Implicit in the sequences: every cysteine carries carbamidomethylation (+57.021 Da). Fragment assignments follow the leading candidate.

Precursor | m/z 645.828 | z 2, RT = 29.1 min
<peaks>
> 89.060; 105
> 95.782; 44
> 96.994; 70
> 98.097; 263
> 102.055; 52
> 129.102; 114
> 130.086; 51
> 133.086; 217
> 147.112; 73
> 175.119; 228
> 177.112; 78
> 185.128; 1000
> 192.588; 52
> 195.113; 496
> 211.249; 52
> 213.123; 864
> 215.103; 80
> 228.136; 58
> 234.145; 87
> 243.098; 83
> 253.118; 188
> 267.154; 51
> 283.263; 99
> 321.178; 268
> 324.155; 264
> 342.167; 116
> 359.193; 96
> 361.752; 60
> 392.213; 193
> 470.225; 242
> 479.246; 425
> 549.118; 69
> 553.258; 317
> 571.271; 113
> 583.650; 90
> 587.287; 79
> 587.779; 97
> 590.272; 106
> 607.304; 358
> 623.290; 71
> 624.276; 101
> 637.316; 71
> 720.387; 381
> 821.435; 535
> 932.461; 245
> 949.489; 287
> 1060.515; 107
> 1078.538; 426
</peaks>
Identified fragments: 147.112 = y1+ | 234.145 = y2+ | 321.178 = y3+ | 392.213 = y4+ | 479.246 = y5+ | 607.304 = y6+ | 720.387 = y7+ | 821.435 = y8+ | 949.489 = y9+ | 1078.538 = y10+ | 213.123 = b2+ | 342.167 = b3+ | 470.225 = b4+ | 571.271 = b5+ | 129.102 = y1-H2O+ | 130.086 = y1-NH3+ | 590.272 = y6-NH3+ | 932.461 = y9-NH3+ | 1060.515 = y10-H2O+ | 195.113 = b2-H2O+ | 324.155 = b3-H2O+ | 553.258 = b5-H2O+ | 98.097 = a1+ | 185.128 = a2+ | 637.316 = p-NH3++ | 102.055 = E immonium
Top hit: [+26.0157]-VSEQTLQSASSK (highly likely)
PTMs: an acetaldehyde adduct on the N-terminus
Intensity explained: 78%
Backbone bonds with an ion: 10 of 11

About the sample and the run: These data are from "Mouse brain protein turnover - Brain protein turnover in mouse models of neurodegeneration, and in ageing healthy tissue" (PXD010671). Sample from Mus musculus. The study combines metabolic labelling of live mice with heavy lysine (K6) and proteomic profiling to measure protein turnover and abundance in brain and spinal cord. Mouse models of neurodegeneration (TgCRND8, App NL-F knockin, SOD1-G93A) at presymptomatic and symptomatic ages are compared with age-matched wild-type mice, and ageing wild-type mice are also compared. Recorded for this sample: medium: heavy lysine (13C6-lysine) diet. Enzymatic digestion was performed using trypsin. MS instrument: Q Exactive | fragmentation: HCD.